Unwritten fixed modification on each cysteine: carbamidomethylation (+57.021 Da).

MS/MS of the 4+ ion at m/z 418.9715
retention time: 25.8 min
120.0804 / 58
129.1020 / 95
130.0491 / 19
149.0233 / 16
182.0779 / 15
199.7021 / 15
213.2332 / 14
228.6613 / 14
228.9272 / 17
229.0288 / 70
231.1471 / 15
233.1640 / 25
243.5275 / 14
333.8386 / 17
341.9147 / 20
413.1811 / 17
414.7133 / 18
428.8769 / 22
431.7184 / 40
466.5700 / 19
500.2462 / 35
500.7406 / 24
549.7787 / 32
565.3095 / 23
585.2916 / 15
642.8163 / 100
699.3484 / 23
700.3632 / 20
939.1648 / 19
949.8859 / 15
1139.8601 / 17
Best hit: KFLGEVHCGTNVRR 90%
Elemental formula: C71H117N25O20S; Calculated monoisotopic mass: 1671.8627 Da; Explained intensity: 42%; Source protein: Protein-arginine deiminase type-2 (PADI2, Q9Y2J8); Taxon: Homo sapiens; Neutral mass: 1671.857 Da; Order taken from the database: K1-F2, G4-E5, C8-R14
Matched peaks: y7++ (431.7184); y8++ (500.2462); y8+++ (333.8386); y9++ (549.7787); y11++ (642.8163); y11+++ (428.8769); y12++ (699.3484); y12+++ (466.5700); prec-NH3++++ (414.7133); imm(F) (120.0804)

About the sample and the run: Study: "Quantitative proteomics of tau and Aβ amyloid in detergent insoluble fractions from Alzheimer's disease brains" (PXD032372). Material from Homo sapiens was analysed. Sample details: material: frontal cortex; clinical group: Alzheimer's disease. The protease here was Lys-N. Acquired on Orbitrap Eclipse with HCD.